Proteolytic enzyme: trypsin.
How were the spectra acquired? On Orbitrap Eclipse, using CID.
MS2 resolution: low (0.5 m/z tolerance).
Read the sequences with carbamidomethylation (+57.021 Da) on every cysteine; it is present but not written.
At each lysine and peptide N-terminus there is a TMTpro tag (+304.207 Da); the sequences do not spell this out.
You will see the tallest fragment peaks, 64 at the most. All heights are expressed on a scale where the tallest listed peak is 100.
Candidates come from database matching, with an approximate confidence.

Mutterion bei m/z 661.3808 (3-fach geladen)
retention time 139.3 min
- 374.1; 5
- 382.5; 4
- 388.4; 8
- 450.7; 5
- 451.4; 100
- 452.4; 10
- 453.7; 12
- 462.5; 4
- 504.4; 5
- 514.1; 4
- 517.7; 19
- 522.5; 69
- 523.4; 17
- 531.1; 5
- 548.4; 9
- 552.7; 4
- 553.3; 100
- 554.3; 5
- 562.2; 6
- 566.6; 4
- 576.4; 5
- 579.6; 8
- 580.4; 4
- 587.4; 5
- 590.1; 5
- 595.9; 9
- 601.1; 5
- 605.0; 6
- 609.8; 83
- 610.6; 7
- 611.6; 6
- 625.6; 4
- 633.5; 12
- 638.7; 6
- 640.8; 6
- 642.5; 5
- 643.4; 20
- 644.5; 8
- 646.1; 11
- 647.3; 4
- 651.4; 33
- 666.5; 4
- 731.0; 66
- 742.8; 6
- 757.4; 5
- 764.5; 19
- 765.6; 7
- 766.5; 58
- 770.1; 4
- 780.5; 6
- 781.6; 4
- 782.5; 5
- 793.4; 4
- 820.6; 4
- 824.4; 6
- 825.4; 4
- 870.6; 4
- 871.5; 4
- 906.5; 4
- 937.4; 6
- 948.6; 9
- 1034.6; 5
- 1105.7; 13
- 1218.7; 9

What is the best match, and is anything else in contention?
#1 TEEELQAILEAK (high)

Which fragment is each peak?
| m/z | ion |
|---|---|
| 451.4 | y1 |
| 522.5 | y2 |
| 651.4 | y3 |
| 764.5 | y4 |
| 948.6 | y6 |
| 793.4 | b4 |
| 906.5 | b5 |
| 1034.6 | b6 |
| 517.7 | b6++ |
| 1105.7 | b7 |
| 553.3 | b7++ |
| 1218.7 | b8 |
| 609.8 | b8++ |
| 666.5 | b9++ |
| 731.0 | b10++ |
| 766.5 | b11++ |
| 504.4 | y2-H2O |
| 633.5 | y3-H2O |
| 452.4 | y1 M+1 |
| 523.4 | y2 M+1 |
| 765.6 | y4 M+1 |

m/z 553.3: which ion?
m/z 553.3 = b7++; the first 7 residues (TEEELQA), charge 2+.

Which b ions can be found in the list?
b4, b5, b6, b7, b8, b9, b10 and b11.